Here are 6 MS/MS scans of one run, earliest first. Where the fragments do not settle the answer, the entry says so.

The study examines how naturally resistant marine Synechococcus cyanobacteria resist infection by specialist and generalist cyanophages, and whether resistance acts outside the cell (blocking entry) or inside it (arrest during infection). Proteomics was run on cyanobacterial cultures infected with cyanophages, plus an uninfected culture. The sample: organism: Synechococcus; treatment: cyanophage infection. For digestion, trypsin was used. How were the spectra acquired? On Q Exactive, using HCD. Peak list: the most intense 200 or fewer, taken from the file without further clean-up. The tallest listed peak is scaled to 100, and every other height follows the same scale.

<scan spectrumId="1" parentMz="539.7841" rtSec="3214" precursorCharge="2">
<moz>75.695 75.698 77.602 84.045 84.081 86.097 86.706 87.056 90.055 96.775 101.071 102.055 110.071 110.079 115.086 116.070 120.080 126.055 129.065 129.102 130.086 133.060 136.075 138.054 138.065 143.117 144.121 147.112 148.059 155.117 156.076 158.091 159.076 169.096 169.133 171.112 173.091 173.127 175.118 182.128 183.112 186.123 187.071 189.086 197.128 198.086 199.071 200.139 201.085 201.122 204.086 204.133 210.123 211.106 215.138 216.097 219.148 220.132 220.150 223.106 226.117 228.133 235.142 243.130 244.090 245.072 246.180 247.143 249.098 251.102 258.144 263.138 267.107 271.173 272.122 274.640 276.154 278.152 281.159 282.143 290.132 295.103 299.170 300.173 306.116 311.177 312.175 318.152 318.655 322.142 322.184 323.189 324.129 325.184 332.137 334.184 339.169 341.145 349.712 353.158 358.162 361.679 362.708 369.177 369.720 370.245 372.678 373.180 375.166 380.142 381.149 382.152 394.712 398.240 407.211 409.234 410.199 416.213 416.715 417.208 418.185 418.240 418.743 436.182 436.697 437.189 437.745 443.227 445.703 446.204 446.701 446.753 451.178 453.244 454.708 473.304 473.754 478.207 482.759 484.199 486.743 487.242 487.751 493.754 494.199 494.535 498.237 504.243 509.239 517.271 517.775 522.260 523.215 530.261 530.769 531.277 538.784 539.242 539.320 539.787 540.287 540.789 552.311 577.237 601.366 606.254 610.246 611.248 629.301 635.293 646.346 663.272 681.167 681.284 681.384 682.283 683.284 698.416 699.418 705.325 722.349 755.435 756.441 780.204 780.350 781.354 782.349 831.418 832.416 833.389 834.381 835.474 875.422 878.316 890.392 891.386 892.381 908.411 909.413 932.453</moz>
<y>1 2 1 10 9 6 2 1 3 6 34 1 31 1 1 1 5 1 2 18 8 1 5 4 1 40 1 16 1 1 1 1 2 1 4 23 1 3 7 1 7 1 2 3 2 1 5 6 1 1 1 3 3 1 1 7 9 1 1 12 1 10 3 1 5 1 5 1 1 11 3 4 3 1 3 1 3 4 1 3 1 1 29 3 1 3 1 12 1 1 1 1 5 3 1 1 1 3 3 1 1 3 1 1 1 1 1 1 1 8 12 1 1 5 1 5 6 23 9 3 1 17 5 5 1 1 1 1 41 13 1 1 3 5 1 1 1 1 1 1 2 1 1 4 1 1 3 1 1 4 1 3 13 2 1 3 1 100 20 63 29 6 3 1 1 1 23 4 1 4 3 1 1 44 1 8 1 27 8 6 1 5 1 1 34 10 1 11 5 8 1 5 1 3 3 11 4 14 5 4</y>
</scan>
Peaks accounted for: 84.045 (imm(E-H2O)), 84.081 (imm(K-NH3)), 87.056 (a1), 101.071 (imm(Q)), 102.055 (imm(E)), 110.071 (imm(H)), 129.102 (y1-H2O), 130.086 (y1-NH3), 147.112 (y1), 216.097 (a2), 244.090 (b2), 246.180 (y2), 349.712 (y6(2+)), 353.158 (a3), 381.149 (b3), 382.152 (b3 isotope), 418.240 (y7(2+)), 418.743 (y7(2+) isotope), 473.304 (y4), 473.754 (y8-H2O(2+)), 478.207 (b4), 482.759 (y8(2+)), 601.366 (y5), 606.254 (b5), 681.384 (y6-NH3), 698.416 (y6), 699.418 (y6 isotope), 705.325 (b6), 833.389 (b7), 835.474 (y7), 932.453 (b8)
Rank 1: [+57.0215]-GEHPQVQVK
Posterior probability: 45%
Other contenders: GE[+57.0215]HPQVQVK (confidence 10%)
Precursor neutral mass: 1077.554 Da

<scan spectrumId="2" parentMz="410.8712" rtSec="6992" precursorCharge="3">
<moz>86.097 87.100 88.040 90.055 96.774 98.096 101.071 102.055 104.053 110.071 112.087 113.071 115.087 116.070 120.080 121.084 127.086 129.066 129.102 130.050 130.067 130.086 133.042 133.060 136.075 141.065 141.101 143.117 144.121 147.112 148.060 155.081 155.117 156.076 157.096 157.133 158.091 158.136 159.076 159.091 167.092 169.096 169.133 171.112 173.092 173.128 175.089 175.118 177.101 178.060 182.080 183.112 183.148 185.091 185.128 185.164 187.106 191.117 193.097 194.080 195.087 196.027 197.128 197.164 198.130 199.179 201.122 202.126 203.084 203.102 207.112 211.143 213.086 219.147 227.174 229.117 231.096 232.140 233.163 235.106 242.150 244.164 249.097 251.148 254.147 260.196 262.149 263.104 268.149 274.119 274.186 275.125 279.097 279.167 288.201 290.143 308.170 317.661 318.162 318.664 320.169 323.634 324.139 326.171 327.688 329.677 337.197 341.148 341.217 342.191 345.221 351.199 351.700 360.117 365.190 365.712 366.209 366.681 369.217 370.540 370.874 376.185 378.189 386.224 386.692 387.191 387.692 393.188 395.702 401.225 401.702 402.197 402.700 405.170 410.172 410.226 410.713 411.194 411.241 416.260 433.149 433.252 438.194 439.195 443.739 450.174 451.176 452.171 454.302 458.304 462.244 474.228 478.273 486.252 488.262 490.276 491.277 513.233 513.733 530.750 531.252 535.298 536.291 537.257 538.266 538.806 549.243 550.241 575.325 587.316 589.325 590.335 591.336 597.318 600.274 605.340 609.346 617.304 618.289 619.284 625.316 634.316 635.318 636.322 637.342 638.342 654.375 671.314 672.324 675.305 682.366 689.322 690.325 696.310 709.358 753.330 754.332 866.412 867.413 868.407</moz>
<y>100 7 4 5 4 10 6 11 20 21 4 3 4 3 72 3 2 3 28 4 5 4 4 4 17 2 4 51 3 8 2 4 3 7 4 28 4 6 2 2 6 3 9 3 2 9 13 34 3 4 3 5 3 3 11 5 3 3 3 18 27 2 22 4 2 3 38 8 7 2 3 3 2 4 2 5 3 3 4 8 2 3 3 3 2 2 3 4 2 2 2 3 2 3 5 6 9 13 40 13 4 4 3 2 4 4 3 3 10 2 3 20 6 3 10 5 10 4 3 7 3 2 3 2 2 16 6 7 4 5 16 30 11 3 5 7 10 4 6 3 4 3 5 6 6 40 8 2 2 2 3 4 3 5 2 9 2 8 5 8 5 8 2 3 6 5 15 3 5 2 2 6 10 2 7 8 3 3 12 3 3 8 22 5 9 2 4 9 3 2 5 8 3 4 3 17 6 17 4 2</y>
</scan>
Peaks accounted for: 86.097 (imm(L/I)), 87.100 (imm(L/I) isotope), 88.040 (imm(D)), 110.071 (imm(H)), 112.087 (imm(R-NH3)), 120.080 (imm(F)), 121.084 (imm(F) isotope), 133.042 (imm(C(cam))), 143.117 (a1), 144.121 (a1 isotope), 158.091 (y1-NH3), 171.112 (b1), 175.118 (y1), 268.149 (b5(2+)), 275.125 (y4(2+)), 290.143 (y2), 308.170 (internal GHL), 337.197 (a3), 365.190 (b3), 433.149 (y3-NH3), 450.174 (y3), 451.176 (y3 isotope), 478.273 (b4), 530.750 (y9(2+)), 531.252 (y9(2+) isotope), 535.298 (b5), 549.243 (y4), 550.241 (y4 isotope), 682.366 (b6), 696.310 (y5), 753.330 (y6), 754.332 (y6 isotope), 866.412 (y7), 867.413 (y7 isotope)
Rank 1: [+57.0215]-IGHLGFVC[+57.0215]DR
Posterior probability: 40%
Other contenders: IGH[+57.0215]LGFVC[+57.0215]DR (confidence 30%)
Precursor neutral mass: 1229.592 Da

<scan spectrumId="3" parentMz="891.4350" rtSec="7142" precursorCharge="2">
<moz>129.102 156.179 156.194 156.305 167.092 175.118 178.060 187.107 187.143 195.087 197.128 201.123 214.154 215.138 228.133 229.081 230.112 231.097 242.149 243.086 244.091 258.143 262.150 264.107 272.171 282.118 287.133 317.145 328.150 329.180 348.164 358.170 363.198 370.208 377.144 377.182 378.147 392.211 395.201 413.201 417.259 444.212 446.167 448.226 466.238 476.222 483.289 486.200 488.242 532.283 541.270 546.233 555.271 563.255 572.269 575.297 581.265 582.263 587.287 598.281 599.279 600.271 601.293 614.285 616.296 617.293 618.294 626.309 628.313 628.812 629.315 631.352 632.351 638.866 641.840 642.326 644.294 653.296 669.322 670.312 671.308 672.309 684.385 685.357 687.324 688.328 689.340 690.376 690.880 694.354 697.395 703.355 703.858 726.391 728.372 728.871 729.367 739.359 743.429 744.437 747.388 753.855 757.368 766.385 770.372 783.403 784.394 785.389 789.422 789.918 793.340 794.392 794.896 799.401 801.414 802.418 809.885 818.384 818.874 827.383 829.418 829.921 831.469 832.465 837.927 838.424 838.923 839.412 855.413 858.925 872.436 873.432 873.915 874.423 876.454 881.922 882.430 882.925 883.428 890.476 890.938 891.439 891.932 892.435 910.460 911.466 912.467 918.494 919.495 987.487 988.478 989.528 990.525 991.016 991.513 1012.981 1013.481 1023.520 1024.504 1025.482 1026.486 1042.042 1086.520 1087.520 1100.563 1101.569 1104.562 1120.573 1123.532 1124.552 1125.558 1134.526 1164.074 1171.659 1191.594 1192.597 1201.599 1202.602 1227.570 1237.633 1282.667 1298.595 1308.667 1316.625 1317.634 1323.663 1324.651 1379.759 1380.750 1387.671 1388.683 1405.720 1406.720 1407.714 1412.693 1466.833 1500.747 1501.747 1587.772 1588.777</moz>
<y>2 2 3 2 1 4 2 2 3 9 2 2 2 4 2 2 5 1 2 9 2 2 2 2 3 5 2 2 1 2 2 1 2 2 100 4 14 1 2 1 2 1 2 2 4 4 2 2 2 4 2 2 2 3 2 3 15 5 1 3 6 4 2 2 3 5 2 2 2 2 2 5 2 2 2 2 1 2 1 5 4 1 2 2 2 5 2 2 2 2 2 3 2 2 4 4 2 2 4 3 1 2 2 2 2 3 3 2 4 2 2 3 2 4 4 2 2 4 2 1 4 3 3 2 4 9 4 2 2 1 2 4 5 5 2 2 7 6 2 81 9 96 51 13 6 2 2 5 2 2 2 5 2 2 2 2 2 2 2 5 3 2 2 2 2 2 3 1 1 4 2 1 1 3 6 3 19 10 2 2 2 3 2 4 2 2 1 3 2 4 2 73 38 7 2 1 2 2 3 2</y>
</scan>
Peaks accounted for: 129.102 (y1-H2O), 167.092 (a2), 195.087 (b2), 258.143 (y2-H2O), 264.107 (b3-H2O), 282.118 (b3), 395.201 (b4), 448.226 (b5-H2O), 466.238 (b5), 563.255 (b6-H2O), 581.265 (b6), 582.263 (b6 isotope), 753.855 (b14(2+)), 793.340 (b8), 794.392 (y14(2+)), 794.896 (y14(2+) isotope), 818.384 (b15(2+)), 882.430 (parent-H2O(2+)), 882.925 (parent-H2O(2+) isotope), 883.428 (parent-H2O(2+) 2nd isotope), 989.528 (y8), 990.525 (y8 isotope), 1201.599 (y10), 1202.602 (y10 isotope), 1316.625 (y11), 1317.634 (y11 isotope), 1387.671 (y12), 1388.683 (y12 isotope), 1500.747 (y13), 1501.747 (y13 isotope), 1587.772 (y14), 1588.777 (y14 isotope)
Rank 1: GHSLADPDE[+14.0157]LRSAE[+14.0157]EK
Posterior probability: 25%
Other contenders: GHSLADPDE[+14.0157]LR[+14.0157]SAEEK (confidence 25%); GHSLADPDELR[+14.0157]SAE[+14.0157]EK (confidence 25%)
Precursor neutral mass: 1780.855 Da

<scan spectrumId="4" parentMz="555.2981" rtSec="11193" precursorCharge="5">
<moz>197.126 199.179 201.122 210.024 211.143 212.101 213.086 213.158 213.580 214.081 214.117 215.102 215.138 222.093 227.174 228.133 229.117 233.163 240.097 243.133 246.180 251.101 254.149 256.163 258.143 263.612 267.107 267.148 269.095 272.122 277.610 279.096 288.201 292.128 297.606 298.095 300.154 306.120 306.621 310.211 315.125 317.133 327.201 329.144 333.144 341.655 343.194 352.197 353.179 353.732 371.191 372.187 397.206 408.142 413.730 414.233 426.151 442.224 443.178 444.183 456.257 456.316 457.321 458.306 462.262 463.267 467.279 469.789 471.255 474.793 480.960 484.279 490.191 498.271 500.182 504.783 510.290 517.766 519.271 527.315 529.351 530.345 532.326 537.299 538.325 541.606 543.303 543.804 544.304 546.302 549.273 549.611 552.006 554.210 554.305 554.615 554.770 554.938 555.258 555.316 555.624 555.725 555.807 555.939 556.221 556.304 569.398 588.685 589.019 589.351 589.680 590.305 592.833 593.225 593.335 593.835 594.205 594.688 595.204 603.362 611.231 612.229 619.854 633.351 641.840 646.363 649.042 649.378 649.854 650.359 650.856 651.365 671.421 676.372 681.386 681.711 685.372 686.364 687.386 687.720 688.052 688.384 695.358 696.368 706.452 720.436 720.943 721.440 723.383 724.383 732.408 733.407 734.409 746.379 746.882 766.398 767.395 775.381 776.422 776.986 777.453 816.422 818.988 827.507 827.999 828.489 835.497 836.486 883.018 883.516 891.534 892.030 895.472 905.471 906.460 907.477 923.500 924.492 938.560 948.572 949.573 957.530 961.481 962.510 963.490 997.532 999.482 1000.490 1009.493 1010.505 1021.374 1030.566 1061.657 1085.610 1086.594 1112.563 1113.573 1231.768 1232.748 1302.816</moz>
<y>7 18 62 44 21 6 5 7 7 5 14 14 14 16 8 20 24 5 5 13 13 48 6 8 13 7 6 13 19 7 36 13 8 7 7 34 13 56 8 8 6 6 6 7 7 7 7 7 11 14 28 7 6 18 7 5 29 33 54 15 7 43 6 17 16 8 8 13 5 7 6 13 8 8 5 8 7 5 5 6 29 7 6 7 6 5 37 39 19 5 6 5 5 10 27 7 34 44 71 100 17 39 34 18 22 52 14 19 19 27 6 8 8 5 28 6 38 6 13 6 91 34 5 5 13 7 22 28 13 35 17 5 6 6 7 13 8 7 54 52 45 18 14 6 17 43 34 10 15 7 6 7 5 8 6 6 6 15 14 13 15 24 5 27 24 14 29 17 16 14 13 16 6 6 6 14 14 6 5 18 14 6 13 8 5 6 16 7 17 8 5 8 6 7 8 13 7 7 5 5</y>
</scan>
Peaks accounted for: 213.580 (b3(2+)), 246.180 (y2), 269.095 (b4-NH3(2+)), 272.122 (internal GVD), 277.610 (b4(2+)), 297.606 (b5-NH3(2+)), 298.095 (b2), 306.120 (b5(2+)), 306.621 (b5(2+) isotope), 310.211 (internal PLV), 343.194 (internal QTI), 352.197 (internal TIH), 353.732 (y6(2+)), 408.142 (b3-H2O), 426.151 (b3), 456.316 (y4), 457.321 (y4 isotope), 474.793 (y8(2+)), 552.006 (y15(3+)), 569.398 (y5), 593.225 (b5-H2O), 594.205 (b5-NH3), 594.688 (y16(3+)), 595.204 (b5-NH3 isotope), 611.231 (b5), 612.229 (b5 isotope), 649.042 (y17(3+)), 649.378 (y17(3+) isotope), 687.386 (y18(3+)), 687.720 (y18(3+) isotope), 688.052 (y18(3+) 2nd isotope), 688.384 (y18(3+) 3rd isotope), 706.452 (y6), 720.436 (y13(2+)), 720.943 (y13(2+) isotope), 721.440 (y13(2+) 2nd isotope), 776.986 (y14(2+)), 818.988 (y15-NH3(2+)), 827.507 (y15(2+)), 835.497 (y7), 883.018 (y16-NH3(2+)), 883.516 (y16-NH3(2+) isotope), 891.534 (y16(2+)), 892.030 (y16(2+) isotope), 948.572 (y8), 949.573 (y8 isotope), 1030.566 (y18(2+)), 1061.657 (y9), 1231.768 (y11), 1302.816 (y12)
Rank 1: HC[+57.0215]QQGVDYQTIHAGLLIEHLPLVK picked at isotope +3
Posterior probability: 99%
Precursor neutral mass: 2771.454 Da (M+3 peak)
Residues whose order the peaks leave open: H1-C2, G14-L15, P21-L22, V23-K24

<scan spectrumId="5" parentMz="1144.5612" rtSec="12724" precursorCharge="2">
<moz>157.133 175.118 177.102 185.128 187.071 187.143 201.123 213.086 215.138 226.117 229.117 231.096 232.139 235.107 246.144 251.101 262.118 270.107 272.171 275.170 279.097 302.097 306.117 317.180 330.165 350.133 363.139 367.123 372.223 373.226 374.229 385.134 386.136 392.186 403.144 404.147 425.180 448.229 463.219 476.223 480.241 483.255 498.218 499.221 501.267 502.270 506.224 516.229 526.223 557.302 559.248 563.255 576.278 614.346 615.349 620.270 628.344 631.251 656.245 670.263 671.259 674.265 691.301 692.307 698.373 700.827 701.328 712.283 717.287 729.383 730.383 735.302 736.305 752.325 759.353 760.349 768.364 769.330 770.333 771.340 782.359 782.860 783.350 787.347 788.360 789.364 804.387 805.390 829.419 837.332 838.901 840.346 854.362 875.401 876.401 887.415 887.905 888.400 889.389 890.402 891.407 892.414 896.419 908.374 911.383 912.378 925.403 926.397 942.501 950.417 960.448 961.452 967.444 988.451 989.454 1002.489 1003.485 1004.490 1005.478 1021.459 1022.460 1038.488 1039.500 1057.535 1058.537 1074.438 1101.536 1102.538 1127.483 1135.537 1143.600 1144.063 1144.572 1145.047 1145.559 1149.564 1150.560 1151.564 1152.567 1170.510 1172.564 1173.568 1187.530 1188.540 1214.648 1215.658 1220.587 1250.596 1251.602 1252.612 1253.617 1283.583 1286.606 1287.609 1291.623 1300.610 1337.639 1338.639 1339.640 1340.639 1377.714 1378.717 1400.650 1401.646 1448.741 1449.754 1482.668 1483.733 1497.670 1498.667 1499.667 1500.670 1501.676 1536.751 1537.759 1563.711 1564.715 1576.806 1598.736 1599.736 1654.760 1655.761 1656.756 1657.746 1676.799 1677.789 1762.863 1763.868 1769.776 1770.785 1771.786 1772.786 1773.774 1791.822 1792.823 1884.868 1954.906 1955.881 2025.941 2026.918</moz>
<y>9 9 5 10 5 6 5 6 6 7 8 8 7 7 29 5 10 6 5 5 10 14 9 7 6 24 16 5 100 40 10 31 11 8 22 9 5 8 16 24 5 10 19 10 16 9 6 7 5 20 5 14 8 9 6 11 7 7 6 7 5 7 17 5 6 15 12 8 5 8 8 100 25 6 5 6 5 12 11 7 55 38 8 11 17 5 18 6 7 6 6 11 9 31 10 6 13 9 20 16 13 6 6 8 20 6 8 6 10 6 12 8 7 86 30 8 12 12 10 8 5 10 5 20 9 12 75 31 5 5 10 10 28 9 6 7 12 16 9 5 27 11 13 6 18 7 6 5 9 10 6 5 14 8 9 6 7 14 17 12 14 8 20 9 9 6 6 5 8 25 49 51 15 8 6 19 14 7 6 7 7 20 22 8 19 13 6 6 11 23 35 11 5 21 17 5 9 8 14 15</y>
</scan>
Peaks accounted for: 175.118 (y1), 177.102 (a1), 232.139 (y2), 262.118 (b2), 425.180 (b3), 526.223 (b4), 557.302 (y5), 628.344 (y6), 712.283 (b6), 788.360 (y7), 789.364 (y7 isotope), 840.346 (b7), 875.401 (y8), 876.401 (y8 isotope), 911.383 (b8), 912.378 (b8 isotope), 1005.478 (y18-NH3(2+)), 1074.438 (b9), 1135.537 (parent-H2O(2+)), 1170.510 (b10-NH3), 1187.530 (b10), 1188.540 (b10 isotope), 1214.648 (y11), 1215.658 (y11 isotope), 1283.583 (b11-NH3), 1300.610 (b11), 1377.714 (y12), 1378.717 (y12 isotope), 1448.741 (y13), 1449.754 (y13 isotope), 1576.806 (y14), 1762.863 (y16), 1763.868 (y16 isotope)
Rank 1: [+57.0215]-FGYTGEQAYLLLSC[+57.0215]APVEGR
Posterior probability: 40%
Precursor neutral mass: 2287.108 Da

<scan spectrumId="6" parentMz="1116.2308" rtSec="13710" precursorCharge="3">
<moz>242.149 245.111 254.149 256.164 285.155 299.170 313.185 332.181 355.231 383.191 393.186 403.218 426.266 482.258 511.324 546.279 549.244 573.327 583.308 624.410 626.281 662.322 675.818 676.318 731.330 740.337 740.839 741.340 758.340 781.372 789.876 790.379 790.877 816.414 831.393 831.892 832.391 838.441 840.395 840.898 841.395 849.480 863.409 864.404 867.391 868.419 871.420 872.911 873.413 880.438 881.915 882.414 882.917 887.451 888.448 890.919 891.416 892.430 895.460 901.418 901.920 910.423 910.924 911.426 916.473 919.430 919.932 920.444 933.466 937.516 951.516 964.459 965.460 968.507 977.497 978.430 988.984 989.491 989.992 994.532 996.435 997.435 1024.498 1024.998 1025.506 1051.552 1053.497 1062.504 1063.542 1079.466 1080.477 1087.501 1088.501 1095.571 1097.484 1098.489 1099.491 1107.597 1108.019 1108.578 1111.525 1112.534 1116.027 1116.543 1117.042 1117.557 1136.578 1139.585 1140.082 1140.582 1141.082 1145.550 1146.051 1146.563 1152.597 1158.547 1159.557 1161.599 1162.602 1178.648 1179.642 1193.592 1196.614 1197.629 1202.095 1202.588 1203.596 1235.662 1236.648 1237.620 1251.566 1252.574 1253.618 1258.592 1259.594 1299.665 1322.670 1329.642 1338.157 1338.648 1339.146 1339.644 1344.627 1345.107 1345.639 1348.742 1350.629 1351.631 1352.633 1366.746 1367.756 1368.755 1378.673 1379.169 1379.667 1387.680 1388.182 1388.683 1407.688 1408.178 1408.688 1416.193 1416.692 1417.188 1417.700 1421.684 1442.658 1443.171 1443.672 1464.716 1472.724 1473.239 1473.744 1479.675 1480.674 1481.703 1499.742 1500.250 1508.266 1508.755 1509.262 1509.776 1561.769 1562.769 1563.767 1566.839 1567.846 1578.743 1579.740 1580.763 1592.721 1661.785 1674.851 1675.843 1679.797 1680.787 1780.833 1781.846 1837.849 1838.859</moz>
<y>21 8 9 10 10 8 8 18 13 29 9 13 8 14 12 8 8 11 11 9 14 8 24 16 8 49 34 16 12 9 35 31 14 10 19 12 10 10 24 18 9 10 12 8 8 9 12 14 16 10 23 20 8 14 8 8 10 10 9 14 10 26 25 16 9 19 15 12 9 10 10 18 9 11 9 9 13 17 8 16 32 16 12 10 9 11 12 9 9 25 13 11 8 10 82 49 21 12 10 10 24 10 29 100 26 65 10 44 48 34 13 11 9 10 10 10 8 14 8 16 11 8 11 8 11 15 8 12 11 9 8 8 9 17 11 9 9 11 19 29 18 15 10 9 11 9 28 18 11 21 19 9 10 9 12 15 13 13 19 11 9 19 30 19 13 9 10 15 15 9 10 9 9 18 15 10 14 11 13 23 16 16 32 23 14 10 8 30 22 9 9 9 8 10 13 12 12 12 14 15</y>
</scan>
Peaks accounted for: 242.149 (internal GLA), 254.149 (internal PGV), 256.164 (internal AIA), 285.155 (internal NAV), 299.170 (internal LGQ), 332.181 (y3), 355.231 (internal GLAI), 383.191 (internal PGVE), 393.186 (b4), 403.218 (y4), 482.258 (internal PGVEV), 549.244 (b10(2+)), 573.327 (y6), 583.308 (internal PGVEVT), 626.281 (b12(2+)), 675.818 (b13(2+)), 676.318 (b13(2+) isotope), 731.330 (b14-H2O(2+)), 740.337 (b14(2+)), 740.839 (b14(2+) isotope), 741.340 (b14(2+) 2nd isotope), 789.876 (b15(2+)), 790.379 (b15(2+) isotope), 790.877 (b15(2+) 2nd isotope), 831.393 (b16-H2O(2+)), 831.892 (b16-H2O(2+) isotope), 832.391 (b16-H2O(2+) 2nd isotope), 840.395 (b16(2+)), 840.898 (b16(2+) isotope), 841.395 (b16(2+) 2nd isotope), 867.391 (b8), 881.915 (b17-H2O(2+)), 882.414 (b17-H2O(2+) isotope), 882.917 (b17-H2O(2+) 2nd isotope), 890.919 (b17(2+)), 891.416 (b17(2+) isotope), 910.423 (b18-H2O(2+)), 910.924 (b18-H2O(2+) isotope), 911.426 (b18-H2O(2+) 2nd isotope), 919.430 (b18(2+)), 919.932 (b18(2+) isotope), 978.430 (b9-H2O), 996.435 (b9), 997.435 (b9 isotope), 1024.498 (b20(2+)), 1024.998 (b20(2+) isotope), 1025.506 (b20(2+) 2nd isotope), 1079.466 (b10-H2O), 1080.477 (b10-H2O isotope), 1097.484 (b10), 1098.489 (b10 isotope), 1099.491 (b10 2nd isotope), 1108.019 (b22-H2O(2+)), 1145.550 (b23(2+)), 1146.051 (b23(2+) isotope), 1146.563 (b23(2+) 2nd isotope), 1193.592 (b24-NH3(2+)), 1202.095 (b24(2+)), 1202.588 (b24(2+) isotope), 1251.566 (b12), 1252.574 (b12 isotope), 1299.665 (y14), 1329.642 (b27-NH3(2+)), 1338.157 (b27(2+)), 1338.648 (b27(2+) isotope), 1339.146 (b27(2+) 2nd isotope), 1339.644 (b27(2+) 3rd isotope), 1350.629 (b13), 1351.631 (b13 isotope), 1352.633 (b13 2nd isotope), 1378.673 (b28-H2O(2+)), 1379.169 (b28-H2O(2+) isotope), 1379.667 (b28-H2O(2+) 2nd isotope), 1387.680 (b28(2+)), 1388.182 (b28(2+) isotope), 1388.683 (b28(2+) 2nd isotope), 1407.688 (b29-NH3(2+)), 1408.178 (b29-NH3(2+) isotope), 1408.688 (b29-NH3(2+) 2nd isotope), 1416.193 (b29(2+)), 1416.692 (b29(2+) isotope), 1417.188 (b29(2+) 2nd isotope), 1417.700 (b29(2+) 3rd isotope), 1472.724 (b30(2+)), 1479.675 (b14), 1480.674 (b14 isotope), 1499.742 (b31-NH3(2+)), 1500.250 (b31-NH3(2+) isotope), 1508.266 (b31(2+)), 1508.755 (b31(2+) isotope), 1509.262 (b31(2+) 2nd isotope), 1509.776 (b31(2+) 3rd isotope), 1566.839 (y17), 1567.846 (y17 isotope), 1578.743 (b15), 1579.740 (b15 isotope), 1661.785 (b16-H2O), 1679.797 (b16), 1680.787 (b16 isotope), 1780.833 (b17), 1781.846 (b17 isotope), 1837.849 (b18), 1838.859 (b18 isotope)
Rank 1: TPGHPETFETPGVEVTTGPLGQGISNAVGLAIAE
Posterior probability: 99%
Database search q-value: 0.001
Precursor neutral mass: 3345.671 Da
Residues whose order the peaks leave open: T1-H4, P5-F8, P11-G12, P19-L20, G21-G23, S25-A27, I32-E34